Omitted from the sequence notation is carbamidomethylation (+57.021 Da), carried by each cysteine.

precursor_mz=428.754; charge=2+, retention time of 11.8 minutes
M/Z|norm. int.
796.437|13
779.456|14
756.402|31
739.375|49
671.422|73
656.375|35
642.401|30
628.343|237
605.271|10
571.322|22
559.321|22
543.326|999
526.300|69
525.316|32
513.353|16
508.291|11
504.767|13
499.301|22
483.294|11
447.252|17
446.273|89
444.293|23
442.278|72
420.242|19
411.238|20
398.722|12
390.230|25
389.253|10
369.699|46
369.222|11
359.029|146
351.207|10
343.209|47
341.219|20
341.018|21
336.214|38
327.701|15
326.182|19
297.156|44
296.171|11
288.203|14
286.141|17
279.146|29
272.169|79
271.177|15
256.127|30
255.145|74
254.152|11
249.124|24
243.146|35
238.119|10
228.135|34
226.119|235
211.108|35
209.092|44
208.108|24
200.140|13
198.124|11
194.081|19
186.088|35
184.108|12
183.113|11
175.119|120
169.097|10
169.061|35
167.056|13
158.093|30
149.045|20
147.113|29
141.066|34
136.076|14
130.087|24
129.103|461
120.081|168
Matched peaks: 175.119 (y1); 288.203 (y2); 389.253 (y3); 446.273 (y4); 543.326 (y5); 272.169 (y5(2+)); 671.422 (y6); 336.214 (y6(2+)); 186.088 (b2); 411.238 (b4); 271.177 (y2-17); 525.316 (y5-18); 526.300 (y5-17); 327.701 (y6-17(2+)); 169.061 (b2-17); 296.171 (b3-18); 297.156 (b3-17); 226.119 (b5-17(2+)); 158.093 (a2); 420.242 (prec-17(2+)); 243.146 (internal-NK)
Ranking:
* ANKPGTIR	0.99
Mods: none | Chemical formula: C36H65N13O11 | Intensity explained: 48% | Cleavages seen: 6 of 7 | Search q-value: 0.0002 | Observed mass: 855.493 Da | Specificity: one end was not made by the enzyme

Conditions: Origin (species): Moorella thermoacetica ATCC 39073. Conditions of this sample: strain: ATCC 39073. Proteolysis: trypsin. Spectra were acquired by HCD fragmentation; the instrument was Orbitrap Fusion Lumos.